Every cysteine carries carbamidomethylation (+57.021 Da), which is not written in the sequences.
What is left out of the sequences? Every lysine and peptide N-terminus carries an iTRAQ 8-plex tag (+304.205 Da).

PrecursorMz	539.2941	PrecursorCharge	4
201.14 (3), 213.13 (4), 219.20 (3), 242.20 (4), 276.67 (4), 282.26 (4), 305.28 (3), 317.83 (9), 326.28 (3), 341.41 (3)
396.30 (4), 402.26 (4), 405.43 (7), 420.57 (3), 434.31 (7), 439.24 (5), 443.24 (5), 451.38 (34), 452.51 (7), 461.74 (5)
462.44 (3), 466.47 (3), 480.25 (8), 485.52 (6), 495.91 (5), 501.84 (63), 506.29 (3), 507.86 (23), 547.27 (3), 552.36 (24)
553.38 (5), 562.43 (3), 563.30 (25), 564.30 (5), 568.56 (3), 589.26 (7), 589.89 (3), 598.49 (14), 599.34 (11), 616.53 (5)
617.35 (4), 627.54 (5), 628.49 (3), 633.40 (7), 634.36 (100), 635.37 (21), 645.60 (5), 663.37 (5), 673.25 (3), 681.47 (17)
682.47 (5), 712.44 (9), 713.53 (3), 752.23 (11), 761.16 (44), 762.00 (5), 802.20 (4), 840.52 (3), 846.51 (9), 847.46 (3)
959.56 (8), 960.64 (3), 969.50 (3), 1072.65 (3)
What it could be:
1) EEAPDILCLQETK (99%)
Mods: only the fixed ones
Backbone bonds with an ion: 9 of 12
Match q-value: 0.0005
From protein: DNA repair nuclease/redox regulator APEX1 (Apex1, P43138)
Location: 85-97
Order not fixed by the main ion series: E1-E2, C8-Q10
Peak labels: 634.36 = b_3 | 761.16 = y_10^2+ | 451.38 = y_1 | 563.30 = b_2 | 552.36 = y_2 | 635.37 = b_3 13C | 681.47 = y_3 | 598.49 = y_7^2+ | 752.23 = y_10-H2O^2+ | 846.51 = b_5 | 712.44 = y_9^2+ | 317.83 = b_3^2+ | 959.56 = b_6 | 452.51 = y_1 13C | 564.30 = b_2 13C | 553.38 = y_2 13C | 682.47 = y_3 13C | 960.64 = b_6 13C | 847.46 = b_5 13C | 1072.65 = b_7

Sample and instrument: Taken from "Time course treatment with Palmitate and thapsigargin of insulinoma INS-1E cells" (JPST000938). The sample derives from Rattus rattus. Experimental condition: material: INS-1E insulinoma cells; strain: INS-1E. The proteins had been digested by trypsin. Fragmentation: CID; instrument: LTQ Orbitrap Velos. MS2 resolution: low (0.5 m/z tolerance).